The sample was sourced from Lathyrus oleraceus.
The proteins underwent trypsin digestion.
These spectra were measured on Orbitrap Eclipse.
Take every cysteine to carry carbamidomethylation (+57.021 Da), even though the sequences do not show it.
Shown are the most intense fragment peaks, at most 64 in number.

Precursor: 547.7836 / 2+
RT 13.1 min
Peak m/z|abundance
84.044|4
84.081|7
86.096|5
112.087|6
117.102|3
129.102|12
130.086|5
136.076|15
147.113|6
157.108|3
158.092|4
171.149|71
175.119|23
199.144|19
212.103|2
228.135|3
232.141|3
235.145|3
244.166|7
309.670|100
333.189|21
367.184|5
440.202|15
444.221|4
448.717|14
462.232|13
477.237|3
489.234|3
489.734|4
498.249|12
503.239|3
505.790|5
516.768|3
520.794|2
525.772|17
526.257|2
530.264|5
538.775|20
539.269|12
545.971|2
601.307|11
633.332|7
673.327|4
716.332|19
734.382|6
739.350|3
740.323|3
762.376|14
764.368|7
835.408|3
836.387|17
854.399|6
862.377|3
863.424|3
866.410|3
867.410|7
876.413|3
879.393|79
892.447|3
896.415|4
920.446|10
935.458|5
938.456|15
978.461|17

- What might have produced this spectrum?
  VVYDRETGR (confidence 99%)

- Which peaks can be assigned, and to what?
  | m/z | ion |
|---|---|
| 84.044 | immonium E-H2O |
| 112.087 | immonium R-NH3 |
| 136.076 | immonium Y |
| 157.108 | y1-H2O |
| 158.092 | y1-NH3 |
| 171.149 | a2 |
| 175.119 | y1 |
| 199.144 | b2 |
| 232.141 | y2 |
| 309.670 | y5^2 |
| 333.189 | y3 |
| 367.184 | y6^2 |
| 440.202 | y7-NH3^2 |
| 444.221 | y4-H2O |
| 448.717 | y7^2 |
| 462.232 | y4 |
| 477.237 | b4 |
| 489.734 | y8-NH3^2 |
| 498.249 | y8^2 |
| 538.775 | parent-H2O^2 |
| 539.269 | parent-NH3^2 |
| 601.307 | y5-NH3 |
| 633.332 | b5 |
| 716.332 | y6-NH3 |
| 734.382 | a6 |
| 762.376 | b6 |
| 863.424 | b7 |
| 879.393 | y7-NH3 |
| 892.447 | a8 |
| 896.415 | y7 |
| 920.446 | b8 |
| 978.461 | y8-NH3 |

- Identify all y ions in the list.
  y1, y2, y3, y4, y5, y6, y7 and y8.

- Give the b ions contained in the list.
  b2, b4, b5, b6, b7 and b8.

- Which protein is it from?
  31 kDa ribonucleoprotein (KIW84_011798, A0A9D5BFW5, Pisum sativum), residues 393 to 401 (shared; other genes: 2).